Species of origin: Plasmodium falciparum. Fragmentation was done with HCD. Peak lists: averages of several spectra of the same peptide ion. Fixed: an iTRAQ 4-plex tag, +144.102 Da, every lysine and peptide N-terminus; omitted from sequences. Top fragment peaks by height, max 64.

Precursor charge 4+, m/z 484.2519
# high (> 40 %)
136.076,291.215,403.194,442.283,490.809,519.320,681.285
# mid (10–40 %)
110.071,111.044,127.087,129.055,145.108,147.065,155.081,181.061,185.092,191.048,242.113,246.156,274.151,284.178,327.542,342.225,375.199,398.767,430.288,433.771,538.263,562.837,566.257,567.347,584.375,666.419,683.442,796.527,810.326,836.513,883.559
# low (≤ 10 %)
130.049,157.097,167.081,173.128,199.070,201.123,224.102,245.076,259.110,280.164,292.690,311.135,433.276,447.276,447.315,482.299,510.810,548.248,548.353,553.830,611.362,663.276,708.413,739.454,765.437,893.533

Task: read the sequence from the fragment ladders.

Taking the precursor at m/z 484.2519 with its charge of 4+, we get a neutral mass of 1932.978 Da.

y ladder from the C-terminus, baseline water + proton = 19.018:
y1 291.215: +272.197 = K(+144.10)
y2 447.315: +156.100 = R
y3 584.375: +137.060 = H
y4 683.442: +99.067 = V
y5 796.527: +113.085 = L/I
y6 883.559: +87.032 = S
Gap from the last y ion to MH+: 1050.43 = a gap that this step does not resolve

Reading from the N-terminal end, the b series starts at a proton (1.007):
b1 274.151: +273.144 = E with the terminal +144.10
b2 403.194: +129.043 = E
b3 566.257: +163.063 = Y
b4 681.285: +115.028 = D
b5 810.326: +129.041 = E

From b 810.326, y 883.559 and the neutral mass: 241.11 = a gap that this step does not resolve

Together the steps give EEYDE{241.11}SLVHRK, with each open stretch written as its mass. L is written for L/I.

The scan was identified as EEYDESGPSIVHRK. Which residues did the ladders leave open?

241.11 = SGP (calculated 241.106)
Calculated mass 1932.978 Da; observed 1932.978 Da.

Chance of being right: 90%
Also possible: EEYEDSGPSIVHRK (confidence 10%)
Ion assignments under the best match: 291.215 y1, 447.315 y2, 584.375 y3, 292.690 y3^2, 683.442 y4, 342.225 y4^2, 796.527 y5, 398.767 y5^2, 883.559 y6, 442.283 y6^2, 490.809 y7^2, 327.542 y7^3, 519.320 y8^2, 562.837 y9^2, 274.151 b1, 403.194 b2, 566.257 b3, 681.285 b4, 810.326 b5, 430.288 y2-17, 567.347 y3-17, 284.178 y3-17^2, 666.419 y4-17, 433.276 y6-18^2, 433.771 y6-17^2, 482.299 y7-17^2, 510.810 y8-17^2, 553.830 y9-18^2, 548.248 b3-18, 663.276 b4-18, 246.156 a1, 375.199 a2, 538.263 a3, 127.087 int GP-28, 155.081 int GP, 157.097 int PS-28, 167.081 int PS-18, 173.128 int SI-28, 185.092 int PS, 201.123 int SI, 224.102 int SGP-18, 242.113 int SGP, 245.076 int DE, 110.071 imm H, 136.076 imm Y, 145.108 whole tag